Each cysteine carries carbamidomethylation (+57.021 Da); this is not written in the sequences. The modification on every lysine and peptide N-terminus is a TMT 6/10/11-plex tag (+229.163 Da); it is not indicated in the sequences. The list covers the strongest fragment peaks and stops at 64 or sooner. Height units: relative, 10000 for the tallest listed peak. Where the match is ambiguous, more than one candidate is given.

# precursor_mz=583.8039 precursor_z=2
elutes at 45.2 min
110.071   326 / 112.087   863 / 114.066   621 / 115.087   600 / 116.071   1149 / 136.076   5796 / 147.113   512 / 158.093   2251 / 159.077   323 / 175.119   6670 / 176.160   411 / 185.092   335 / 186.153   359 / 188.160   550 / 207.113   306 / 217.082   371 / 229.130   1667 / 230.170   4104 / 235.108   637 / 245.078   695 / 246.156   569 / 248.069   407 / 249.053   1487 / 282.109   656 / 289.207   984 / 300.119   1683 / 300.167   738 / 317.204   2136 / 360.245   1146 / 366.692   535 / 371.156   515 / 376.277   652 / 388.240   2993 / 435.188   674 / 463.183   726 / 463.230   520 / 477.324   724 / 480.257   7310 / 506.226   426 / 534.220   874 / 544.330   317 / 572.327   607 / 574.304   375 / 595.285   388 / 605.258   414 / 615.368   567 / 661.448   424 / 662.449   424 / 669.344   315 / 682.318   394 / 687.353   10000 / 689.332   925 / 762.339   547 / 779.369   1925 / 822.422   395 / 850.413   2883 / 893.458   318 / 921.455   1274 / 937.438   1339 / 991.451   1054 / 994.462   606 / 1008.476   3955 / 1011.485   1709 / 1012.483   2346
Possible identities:
1) SAPSDYAAR (99%)
Modifications: only the fixed ones
Molecular formula: C47[13C]4H80N13[15N]O17
Theoretical neutral mass: 1165.5930 Da
Precursor mass error: +0.2 ppm
Bond coverage: 8 of 8
Taxon: Drosophila melanogaster
Observed mass: 1165.593 Da
Order not shown by the fragments: none
Fragment ions:
- 175.12: y1+
- 246.16: y2+
- 480.26: y4+
- 595.29: y5+
- 682.32: y6+
- 779.37: y7+
- 317.20: b1+
- 388.24: b2+
- 572.33: b4+
- 687.35: b5+
- 850.41: b6+
- 921.46: b7+
- 158.09: y1-NH3+
- 229.13: y2-NH3+
- 300.17: y3-NH3+
- 463.23: y4-NH3+
- 762.34: y7-NH3+
- 669.34: b5-H2O+
- 289.21: a1+
- 360.25: a2+
- 544.33: a4+
- 822.42: a6+
- 893.46: a7+
- 185.09: int(PS)
- 207.11: int(YA-CO)
- 235.11: int(YA)
- 282.11: int(PSD-H2O)
- 300.12: int(PSD)
- 371.16: int(APSD)
- 463.18: int(PSDY)
- 534.22: int(PSDYA)
- 605.26: int(PSDYAA)
- 112.09: immonium R-NH3
- 136.08: immonium Y
- 230.17: intact tag

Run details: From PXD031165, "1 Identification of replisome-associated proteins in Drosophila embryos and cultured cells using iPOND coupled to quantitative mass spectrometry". Species: Drosophila melanogaster. iPOND (isolation of proteins on nascent DNA) coupled to TMT quantitative proteomics was used to identify replication fork-associated proteins in post-MZT Drosophila embryos and cultured S2 cells. EdU pulse-labelled samples were compared with thymidine chase controls across biological replicates multiplexed in one TMT experiment per system. The proteins had been digested by trypsin. Fragmentation = HCD.